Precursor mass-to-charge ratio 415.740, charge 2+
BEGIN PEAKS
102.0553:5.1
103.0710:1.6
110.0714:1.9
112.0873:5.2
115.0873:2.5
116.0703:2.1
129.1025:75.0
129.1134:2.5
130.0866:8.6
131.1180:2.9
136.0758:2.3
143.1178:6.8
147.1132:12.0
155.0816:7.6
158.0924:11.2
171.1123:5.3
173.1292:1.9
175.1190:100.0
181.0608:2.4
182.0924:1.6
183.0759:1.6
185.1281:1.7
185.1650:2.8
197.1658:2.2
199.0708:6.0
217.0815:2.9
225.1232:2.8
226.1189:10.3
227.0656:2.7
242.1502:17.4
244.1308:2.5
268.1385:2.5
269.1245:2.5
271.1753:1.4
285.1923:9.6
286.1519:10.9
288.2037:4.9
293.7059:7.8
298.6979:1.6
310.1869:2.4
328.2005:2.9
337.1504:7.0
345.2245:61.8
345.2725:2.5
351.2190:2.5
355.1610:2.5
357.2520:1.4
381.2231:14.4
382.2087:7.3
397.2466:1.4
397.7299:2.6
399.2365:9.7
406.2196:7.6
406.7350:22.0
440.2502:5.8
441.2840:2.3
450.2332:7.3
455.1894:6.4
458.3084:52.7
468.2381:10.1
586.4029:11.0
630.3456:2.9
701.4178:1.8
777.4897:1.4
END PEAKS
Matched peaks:
175.12  y1
288.20  y2
345.22  y3
458.31  y4
586.40  y5
293.71  y5^2
351.22  y6^2
158.09  y1-NH3
271.18  y2-NH3
328.20  y3-NH3
441.28  y4-NH3
285.19  y5-NH3^2
227.07  b2-H2O
355.16  b3-H2O
102.06  a1
217.08  a2
406.74  prec-H2O^2
143.12  int(LG-CO)
171.11  int(LG)
244.13  int(DK)
112.09  Imm-R-NH3
129.11  Imm-R
Peptide call: EDKLGIR
Reliability: 99%
PTMs: none; Monoisotopic mass: 829.4658 Da; Share of listed intensity explained: 54%; Cleavages seen: 6 of 6; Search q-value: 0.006; Measured neutral mass: 829.465 Da; Residues the ladder does not order: none

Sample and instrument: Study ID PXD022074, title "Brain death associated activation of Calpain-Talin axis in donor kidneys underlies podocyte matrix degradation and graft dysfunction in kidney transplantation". In terms of species, the sample is from Homo sapiens. Conditions of this sample: run type: fraction series; material: kidney cortex biopsy, pooled; fraction: gel slice 16. For digestion, trypsin was used. Instrument used: Q Exactive HF.